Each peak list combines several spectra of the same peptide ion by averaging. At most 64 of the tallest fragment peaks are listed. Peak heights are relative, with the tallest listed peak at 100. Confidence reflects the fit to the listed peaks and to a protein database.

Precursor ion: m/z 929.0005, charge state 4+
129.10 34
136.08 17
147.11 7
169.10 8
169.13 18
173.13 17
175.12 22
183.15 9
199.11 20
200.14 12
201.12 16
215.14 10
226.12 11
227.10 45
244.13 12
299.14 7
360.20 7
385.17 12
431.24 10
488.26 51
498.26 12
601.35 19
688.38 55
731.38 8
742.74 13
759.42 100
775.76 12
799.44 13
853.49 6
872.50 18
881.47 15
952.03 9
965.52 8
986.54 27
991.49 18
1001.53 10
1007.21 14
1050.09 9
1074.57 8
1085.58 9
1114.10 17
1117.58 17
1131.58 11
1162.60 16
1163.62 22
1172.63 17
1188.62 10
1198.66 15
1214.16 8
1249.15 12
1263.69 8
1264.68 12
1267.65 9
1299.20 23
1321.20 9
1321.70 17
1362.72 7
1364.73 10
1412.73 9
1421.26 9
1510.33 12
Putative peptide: ISPEAPVPVVKVNTIEERPGGAANVAMNIASLGANAR (strong)
Modifications: none
Theoretical neutral mass: 3711.9730 Da
Protein: Bifunctional protein HldE (hldE, P76658)
Residues: 32-68
Labelled peaks: y(1) at 175.12, y(3) at 360.20, y(4) at 431.24, y(5) at 488.26, y(6) at 601.35, y(7) at 688.38, y(8) at 759.42, y(9) at 872.50, y(10) at 986.54, y(11) at 1117.58, y(12) at 1188.62, y(25)²⁺ at 1249.15, y(27)²⁺ at 1362.72, y(30)²⁺ at 1510.33, y(30)³⁺ at 1007.21, b(2) at 201.12, b(5) at 498.26, b(28)²⁺ at 1421.26, b(28)-NH3²⁺ at 1412.73, a(2) at 173.13, internal AP at 169.10, internal PE-CO at 199.11, internal TI at 215.14, internal PE at 227.10, internal SPEA at 385.17

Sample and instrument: The biological source of the sample is Escherichia coli. Peptides were fragmented with HCD.